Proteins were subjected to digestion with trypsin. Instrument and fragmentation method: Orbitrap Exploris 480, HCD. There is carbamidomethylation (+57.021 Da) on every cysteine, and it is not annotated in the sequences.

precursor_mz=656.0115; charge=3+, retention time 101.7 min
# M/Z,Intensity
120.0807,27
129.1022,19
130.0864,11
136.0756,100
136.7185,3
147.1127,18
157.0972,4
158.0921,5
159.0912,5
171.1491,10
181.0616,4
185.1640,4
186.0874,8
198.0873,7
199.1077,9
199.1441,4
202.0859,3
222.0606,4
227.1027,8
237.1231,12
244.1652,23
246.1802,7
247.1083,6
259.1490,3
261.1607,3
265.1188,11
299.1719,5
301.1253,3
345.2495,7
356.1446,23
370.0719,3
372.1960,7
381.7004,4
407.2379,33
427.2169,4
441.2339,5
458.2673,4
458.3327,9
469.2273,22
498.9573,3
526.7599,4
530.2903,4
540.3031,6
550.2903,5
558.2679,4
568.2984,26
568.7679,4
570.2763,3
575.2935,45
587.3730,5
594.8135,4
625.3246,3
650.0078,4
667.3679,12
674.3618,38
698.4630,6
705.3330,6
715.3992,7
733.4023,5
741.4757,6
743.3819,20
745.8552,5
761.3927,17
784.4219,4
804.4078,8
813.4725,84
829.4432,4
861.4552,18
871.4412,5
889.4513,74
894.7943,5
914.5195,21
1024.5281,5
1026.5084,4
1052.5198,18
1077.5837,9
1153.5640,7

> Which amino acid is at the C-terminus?
Lysine, written K.

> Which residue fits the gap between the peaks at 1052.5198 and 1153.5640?
The gap comes to 101.0442. The residue that fits is threonine (T), residue mass 101.0477.

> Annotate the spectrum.
immonium F: 120.08
a1+: 129.10
y1-NH3+: 130.09
immonium Y: 136.08
y1+: 147.11
b1+: 157.10
internal-VV-CO: 171.15
internal-TP: 199.11
internal-VV: 199.14
internal-PE: 227.10
internal-YT-CO: 237.12
y2+: 246.18
internal-YT-H2O: 247.11
internal-YT: 265.12
y3+: 345.25
internal-PEE: 356.14
b6-H2O++: 372.20
y7++: 407.24
y4+: 458.33
internal-PEEI: 469.23
b8++: 526.76
y9-H2O++: 530.29
b4-NH3+: 558.27
internal-PEEIV: 568.30
b9-NH3++: 568.77
b4+: 575.29
y5+: 587.37
y10-NH3++: 594.81
p-H2O+++: 650.01
internal-PEEIVV: 667.37
b5+: 674.36
a6+: 733.40
b6-H2O+: 743.38
b12-H2O++: 745.86
b6+: 761.39
y7+: 813.47
a7+: 861.46
b7-H2O+: 871.44
b7+: 889.45
y8+: 914.52
b8+: 1052.52
y9+: 1077.58
b9+: 1153.56

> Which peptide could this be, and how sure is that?
  [+43.0058]-LRFDVSQYTPEEIVVK - 0.90

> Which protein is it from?
Heat shock protein 30C isoform X1 (LOC113508364, A0A7E5X418), residues 119 to 134 (shared; other genes: 1).

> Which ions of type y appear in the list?
y1, y2, y3, y4, y5, y7, y8 and y9.

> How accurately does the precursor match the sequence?
Compared with the calculated m/z (656.0142), the error amounts to -4.1 ppm.